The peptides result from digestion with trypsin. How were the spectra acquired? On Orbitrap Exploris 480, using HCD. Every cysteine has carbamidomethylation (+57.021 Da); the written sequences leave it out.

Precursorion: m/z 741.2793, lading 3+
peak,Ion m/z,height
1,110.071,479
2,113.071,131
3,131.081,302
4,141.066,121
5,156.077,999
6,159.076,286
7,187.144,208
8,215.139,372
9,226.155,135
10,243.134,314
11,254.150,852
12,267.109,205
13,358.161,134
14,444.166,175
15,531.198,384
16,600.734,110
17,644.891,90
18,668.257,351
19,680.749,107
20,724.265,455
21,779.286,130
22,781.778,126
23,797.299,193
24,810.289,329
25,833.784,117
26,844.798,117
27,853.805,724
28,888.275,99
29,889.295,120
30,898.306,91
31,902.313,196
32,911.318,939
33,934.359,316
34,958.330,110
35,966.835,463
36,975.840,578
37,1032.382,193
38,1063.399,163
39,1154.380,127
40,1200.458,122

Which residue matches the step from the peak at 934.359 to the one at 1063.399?
The step is 129.040; glutamate (E) has residue mass 129.043 and matches it.

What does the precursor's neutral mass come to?
Take the m/z, subtract 1.00728, multiply what remains by 3, and you get 2220.816 Da.

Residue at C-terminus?
Histidine, written H.

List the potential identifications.
1. GTLEDSGDSCHEHEHSCQH - 99%

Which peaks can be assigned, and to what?
imm H = 110.071, a2 = 131.081, b2-H2O = 141.066, y1 = 156.077, b2 = 159.076, int(TL-CO) = 187.144, int(TL) = 215.139, int(LE) = 243.134, b3-H2O = 254.150, y2-NH3 = 267.109, int(LED) = 358.161, y3 = 444.166, y4 = 531.198, y9++ = 600.734, y5 = 668.257, y10++ = 680.749, y11++ = 724.265, y6-H2O = 779.286, y12++ = 781.778, y6 = 797.299, y13++ = 810.289, y14-H2O++ = 844.798, y14++ = 853.805, y15-H2O++ = 902.313, y15++ = 911.318, y7 = 934.359, y16-H2O++ = 966.835, y16++ = 975.840, y17++ = 1032.382, y8 = 1063.399, y9 = 1200.458

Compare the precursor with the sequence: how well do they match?
The error is -1.1 ppm, given a calculated m/z of 741.2801.

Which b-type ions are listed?
b2.

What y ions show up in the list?
y1, y3, y4, y5, y6, y7, y8, y9, y10, y11, y12, y13, y14, y15, y16 and y17.